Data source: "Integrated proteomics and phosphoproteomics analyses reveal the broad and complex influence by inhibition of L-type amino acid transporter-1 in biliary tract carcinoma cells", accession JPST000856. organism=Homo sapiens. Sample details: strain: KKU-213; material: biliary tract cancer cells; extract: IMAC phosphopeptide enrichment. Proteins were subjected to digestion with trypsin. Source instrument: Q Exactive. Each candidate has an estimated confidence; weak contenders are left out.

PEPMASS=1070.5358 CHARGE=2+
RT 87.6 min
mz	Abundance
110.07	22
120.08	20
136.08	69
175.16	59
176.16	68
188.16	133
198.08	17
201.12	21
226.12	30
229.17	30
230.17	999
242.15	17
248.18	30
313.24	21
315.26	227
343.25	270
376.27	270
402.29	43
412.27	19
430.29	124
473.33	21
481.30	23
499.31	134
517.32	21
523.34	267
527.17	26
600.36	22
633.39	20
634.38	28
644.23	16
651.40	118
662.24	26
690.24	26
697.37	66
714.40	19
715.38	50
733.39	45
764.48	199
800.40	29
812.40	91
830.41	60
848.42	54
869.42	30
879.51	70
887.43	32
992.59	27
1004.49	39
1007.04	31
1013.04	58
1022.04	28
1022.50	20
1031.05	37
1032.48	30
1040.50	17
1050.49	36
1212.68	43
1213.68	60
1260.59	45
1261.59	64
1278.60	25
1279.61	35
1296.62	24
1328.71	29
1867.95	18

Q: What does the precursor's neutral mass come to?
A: The expression (m/z − 1.00728) × 2 evaluates to 2139.057 Da.

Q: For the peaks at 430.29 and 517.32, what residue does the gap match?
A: The gap amounts to 87.03; the matching residue is serine (S) at residue mass 87.03.

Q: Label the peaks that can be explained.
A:
- y1 +K(tmt), 376.27
- y2 +F, 523.34
- y3 +Q, 651.40
- y4 +L, 764.48
- y5 +D, 879.51
- y6 +I, 992.59
- y8 +GY, 1212.68
- b1 +(tmt)-L, 343.25
- b2 +S, 430.29
- b3 +S, 517.32
- y3-H2O, 633.39
- y3-NH3, 634.38
- b2-H2O, 412.27
- b3-H2O, 499.31
- b4-H3PO4, 600.36
- b5-H3PO4, 715.38
- b6-H3PO4, 830.41
- b7-H3PO4, 887.43
- b8-H3PO4, 1050.49
- b10-H3PO4, 1278.60
- a1, 315.26
- a2, 402.29
- int(LQ), 242.15
- imm F, 120.08
- imm Y, 136.08
- intact tag, 230.17
- y8 isotope, 1213.68
- b10-H3PO4 isotope, 1279.61

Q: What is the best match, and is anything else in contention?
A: (tmt)-LSST(ph)DDGYIDLQFK(tmt)
Reliability: 90%
Alternative assignments: (tmt)-LSS(ph)TDDGYIDLQFK(tmt) 5%
Too few site-determining ions to place the modification firmly.

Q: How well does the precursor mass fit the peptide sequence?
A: m/z (calc) = 1070.5344; error = +1.3 ppm.

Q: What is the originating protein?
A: Transmembrane protein 230 (TMEM230, Q96A57), residues 22 to 35.

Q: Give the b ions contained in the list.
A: b1, b2 and b3.

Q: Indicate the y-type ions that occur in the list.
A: y1, y2, y3, y4, y5, y6 and y8.